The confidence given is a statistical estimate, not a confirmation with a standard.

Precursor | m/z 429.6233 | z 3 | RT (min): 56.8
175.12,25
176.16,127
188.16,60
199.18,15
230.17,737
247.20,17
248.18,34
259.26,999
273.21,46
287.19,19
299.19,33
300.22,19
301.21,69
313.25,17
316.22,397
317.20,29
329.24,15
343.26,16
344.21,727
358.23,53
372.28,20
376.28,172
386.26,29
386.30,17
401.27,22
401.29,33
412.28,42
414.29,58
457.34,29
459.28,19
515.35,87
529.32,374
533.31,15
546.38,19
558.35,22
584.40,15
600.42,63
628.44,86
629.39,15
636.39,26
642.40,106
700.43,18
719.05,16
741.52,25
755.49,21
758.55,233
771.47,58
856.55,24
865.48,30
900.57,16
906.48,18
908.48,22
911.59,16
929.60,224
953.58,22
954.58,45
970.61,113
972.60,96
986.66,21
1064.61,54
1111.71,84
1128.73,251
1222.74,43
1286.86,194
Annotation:
230.17 → tag ion
343.26 → b1
376.28 → y1
386.30 → a2
414.29 → b2
515.35 → y2-NH3
529.32 → b3
628.44 → y3-NH3
642.40 → b4
741.52 → y4-NH3
755.49 → b5
758.55 → y4
856.55 → y5-NH3
911.59 → b6
1286.86 → p
Top hit: [TMT6plex]-LAN[Deamidated]LLRK[TMT6plex], 0.99
Mods: a TMT 6/10/11-plex tag on the N-terminus, deamidation on N3 and a TMT 6/10/11-plex tag on K7
Calculated monoisotopic mass: 1285.8488 Da
Matched intensity: 34%
Taxon: Bacillus subtilis
Observed mass: 1285.848 Da
Order taken from the database: none

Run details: The sample originates from Bacillus subtilis PY79. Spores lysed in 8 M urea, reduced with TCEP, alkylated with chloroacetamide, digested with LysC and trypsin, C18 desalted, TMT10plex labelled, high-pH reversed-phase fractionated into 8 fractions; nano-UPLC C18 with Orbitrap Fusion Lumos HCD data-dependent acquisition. The digest was prepared with trypsin.